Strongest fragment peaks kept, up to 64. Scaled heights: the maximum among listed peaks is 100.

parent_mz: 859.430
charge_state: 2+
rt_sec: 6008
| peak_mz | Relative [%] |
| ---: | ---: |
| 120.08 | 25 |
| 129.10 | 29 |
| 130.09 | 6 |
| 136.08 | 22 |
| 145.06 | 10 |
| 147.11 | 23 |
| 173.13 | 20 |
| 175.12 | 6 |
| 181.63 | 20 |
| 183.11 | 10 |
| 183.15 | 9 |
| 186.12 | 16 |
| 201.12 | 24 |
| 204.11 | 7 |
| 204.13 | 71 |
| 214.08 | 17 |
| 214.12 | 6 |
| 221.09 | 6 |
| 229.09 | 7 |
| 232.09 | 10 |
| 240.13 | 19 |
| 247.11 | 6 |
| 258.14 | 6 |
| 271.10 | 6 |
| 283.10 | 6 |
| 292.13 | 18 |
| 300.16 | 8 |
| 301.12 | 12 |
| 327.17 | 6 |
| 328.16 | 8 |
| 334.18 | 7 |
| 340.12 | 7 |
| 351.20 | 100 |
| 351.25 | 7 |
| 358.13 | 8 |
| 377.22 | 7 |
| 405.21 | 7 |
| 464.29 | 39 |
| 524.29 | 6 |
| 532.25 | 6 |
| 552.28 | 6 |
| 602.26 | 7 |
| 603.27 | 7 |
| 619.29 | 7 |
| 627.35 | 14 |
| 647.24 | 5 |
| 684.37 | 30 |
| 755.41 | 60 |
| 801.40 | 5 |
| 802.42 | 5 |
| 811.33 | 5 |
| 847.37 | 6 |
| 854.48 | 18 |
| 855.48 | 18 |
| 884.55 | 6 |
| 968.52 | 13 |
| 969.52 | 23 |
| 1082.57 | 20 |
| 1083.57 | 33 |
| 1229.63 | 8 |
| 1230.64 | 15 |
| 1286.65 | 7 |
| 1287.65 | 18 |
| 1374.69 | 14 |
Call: LSGSSGFNNVAGYIFGK, secure
Elemental formula: C78H116N20O24; Share of listed intensity explained: 72%; Observed mass: 1716.845 Da; Order taken from the database: L1-S2
Assigned peaks: 147.11 is y(1); 204.13 is y(2); 351.20 is y(3); 464.29 is y(4); 627.35 is y(5); 684.37 is y(6); 755.41 is y(7); 854.48 is y(8); 968.52 is y(9); 1082.57 is y(10); 1229.63 is y(11); 1286.65 is y(12); 201.12 is b(2); 258.14 is b(3); 129.10 is y(1)-H2O; 130.09 is y(1)-NH3; 186.12 is y(2)-H2O; 334.18 is y(3)-NH3; 183.11 is b(2)-H2O; 240.13 is b(3)-H2O; 327.17 is b(4)-H2O; 847.37 is b(9)-NH3; 173.13 is a(2); 145.06 is internal-SG; 214.08 is internal-SGS-H2O; 214.12 is internal-NV; 221.09 is internal-GY; 229.09 is internal-NN; 232.09 is internal-SGS; 292.13 is internal-SGF; 328.16 is internal-NNV; 405.21 is internal-AGYI; 120.08 is immonium F; 136.08 is immonium Y; 855.48 is y(8) isotope

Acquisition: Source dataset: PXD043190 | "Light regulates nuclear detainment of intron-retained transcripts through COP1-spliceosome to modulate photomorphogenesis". Species sampled: Arabidopsis thaliana. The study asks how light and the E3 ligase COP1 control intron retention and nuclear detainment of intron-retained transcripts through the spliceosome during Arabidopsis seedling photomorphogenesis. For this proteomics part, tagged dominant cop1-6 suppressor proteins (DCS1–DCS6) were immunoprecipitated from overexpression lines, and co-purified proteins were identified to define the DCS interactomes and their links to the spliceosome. Conditions of this sample: genotype: DCS3 overexpression (HA tag); treatment: immunoprecipitation bait DCS3 (HA tag). Proteolysis was carried out with trypsin. The spectra come from Orbitrap Fusion, and fragmentation was by HCD.